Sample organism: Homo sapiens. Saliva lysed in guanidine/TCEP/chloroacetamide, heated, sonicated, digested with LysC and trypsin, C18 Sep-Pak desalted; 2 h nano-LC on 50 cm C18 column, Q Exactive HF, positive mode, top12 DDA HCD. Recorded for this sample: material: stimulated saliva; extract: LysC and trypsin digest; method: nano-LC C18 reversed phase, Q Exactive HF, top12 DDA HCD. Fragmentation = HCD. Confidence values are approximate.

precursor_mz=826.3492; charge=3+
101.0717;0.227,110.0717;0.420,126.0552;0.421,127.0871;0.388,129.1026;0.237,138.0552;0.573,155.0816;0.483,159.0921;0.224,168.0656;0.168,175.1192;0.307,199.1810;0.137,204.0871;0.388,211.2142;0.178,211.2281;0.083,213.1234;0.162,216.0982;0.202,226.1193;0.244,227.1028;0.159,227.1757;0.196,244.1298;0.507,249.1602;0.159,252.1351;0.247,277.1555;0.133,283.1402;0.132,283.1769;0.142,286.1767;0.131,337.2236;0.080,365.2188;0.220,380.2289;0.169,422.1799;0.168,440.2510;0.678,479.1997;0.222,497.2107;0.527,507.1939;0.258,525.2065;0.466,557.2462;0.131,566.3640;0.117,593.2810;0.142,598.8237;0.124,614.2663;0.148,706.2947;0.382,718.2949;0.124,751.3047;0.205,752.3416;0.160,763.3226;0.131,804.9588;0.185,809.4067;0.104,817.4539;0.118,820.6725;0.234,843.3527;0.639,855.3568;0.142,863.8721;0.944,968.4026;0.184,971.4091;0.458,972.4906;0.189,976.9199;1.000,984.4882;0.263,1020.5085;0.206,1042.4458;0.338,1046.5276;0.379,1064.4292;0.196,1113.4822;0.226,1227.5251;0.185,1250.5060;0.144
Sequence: GDQSHPEPESWNAAQHC[Carbamidomethyl]QQDR
Confidence in the match: 99%
Elemental formula: C100H145N35O38S | Calculated monoisotopic mass: 2476.0210 Da | Precursor mass error: +1.9 ppm | Backbone bonds with an ion: 10 of 20 | Source protein: Extracellular matrix protein 1 (ECM1, Q16610) | Location: 135-155 | Residues the ladder does not order: G1-H5, P6-E7, P8-S10, C17-D20
Ion assignments: y(1) at 175.1192 | y(5) at 706.2947 | y(6) at 843.3527 | y(6)^2+ at 422.1799 | y(7) at 971.4091 | y(8) at 1042.4458 | y(9) at 1113.4822 | y(9)^2+ at 557.2462 | y(10) at 1227.5251 | y(10)^2+ at 614.2663 | y(14)^2+ at 863.8721 | y(16)^2+ at 976.9199 | b(5) at 525.2065 | b(7) at 751.3047 | b(10) at 1064.4292 | b(11) at 1250.5060 | b(13)^2+ at 718.2949 | y(14)-NH3^2+ at 855.3568 | y(16)-NH3^2+ at 968.4026 | b(5)-H2O at 507.1939 | a(5) at 497.2107 | p-NH3^3+ at 820.6725 | internal QS at 216.0982 | internal PE at 227.1028 | Imm-Q at 101.0717 | Imm-H at 110.0717 | Imm-W at 159.0921